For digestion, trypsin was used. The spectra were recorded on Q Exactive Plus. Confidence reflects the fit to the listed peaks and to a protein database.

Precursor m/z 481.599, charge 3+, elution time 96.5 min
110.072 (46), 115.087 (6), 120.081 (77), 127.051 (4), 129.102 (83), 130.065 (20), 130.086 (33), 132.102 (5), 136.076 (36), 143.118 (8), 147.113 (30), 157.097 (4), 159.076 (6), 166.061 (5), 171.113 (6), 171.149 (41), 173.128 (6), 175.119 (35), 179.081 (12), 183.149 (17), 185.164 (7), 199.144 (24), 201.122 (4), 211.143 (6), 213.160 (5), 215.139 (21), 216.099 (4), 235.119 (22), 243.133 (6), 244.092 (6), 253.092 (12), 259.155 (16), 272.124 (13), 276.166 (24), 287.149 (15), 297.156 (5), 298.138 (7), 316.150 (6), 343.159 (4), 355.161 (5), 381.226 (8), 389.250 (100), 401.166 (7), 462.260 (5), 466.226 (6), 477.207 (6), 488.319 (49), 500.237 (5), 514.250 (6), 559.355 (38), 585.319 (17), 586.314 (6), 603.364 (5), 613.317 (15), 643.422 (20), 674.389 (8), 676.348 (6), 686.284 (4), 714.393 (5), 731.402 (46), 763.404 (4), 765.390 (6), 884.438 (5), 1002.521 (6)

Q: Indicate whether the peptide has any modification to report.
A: None to report.

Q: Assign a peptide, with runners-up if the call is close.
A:
* VVIEDGVGDAVLTR (confidence 99%)

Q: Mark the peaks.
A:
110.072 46 unassigned
115.087 6 unassigned
120.081 77 unassigned
127.051 4 unassigned
129.102 83 unassigned
130.065 20 unassigned
130.086 33 unassigned
132.102 5 unassigned
136.076 36 unassigned
143.118 8 unassigned
147.113 30 unassigned
157.097 4 unassigned
159.076 6 unassigned
166.061 5 unassigned
171.113 6 unassigned
171.149 41 a2
173.128 6 unassigned
175.119 35 y1
179.081 12 unassigned
183.149 17 unassigned
185.164 7 unassigned
199.144 24 b2
201.122 4 unassigned
211.143 6 unassigned
213.160 5 unassigned
215.139 21 unassigned
216.099 4 unassigned
235.119 22 unassigned
243.133 6 unassigned
244.092 6 internal GDA
253.092 12 unassigned
259.155 16 unassigned
272.124 13 internal DGV
276.166 24 y2
287.149 15 unassigned
297.156 5 unassigned
298.138 7 unassigned
316.150 6 unassigned
343.159 4 internal VGDA
355.161 5 unassigned
381.226 8 unassigned
389.250 100 y3
401.166 7 internal EDGV
462.260 5 unassigned
466.226 6 unassigned
477.207 6 unassigned
488.319 49 y4
500.237 5 unassigned
514.250 6 unassigned
559.355 38 y5
585.319 17 a6
586.314 6 unassigned
603.364 5 unassigned
613.317 15 b6
643.422 20 unassigned
674.389 8 unassigned
676.348 6 unassigned
686.284 4 unassigned
714.393 5 unassigned
731.402 46 y7
763.404 4 unassigned
765.390 6 unassigned
884.438 5 b9
1002.521 6 y10

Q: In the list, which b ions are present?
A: b2, b6 and b9.

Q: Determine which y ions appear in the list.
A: y1, y2, y3, y4, y5, y7 and y10.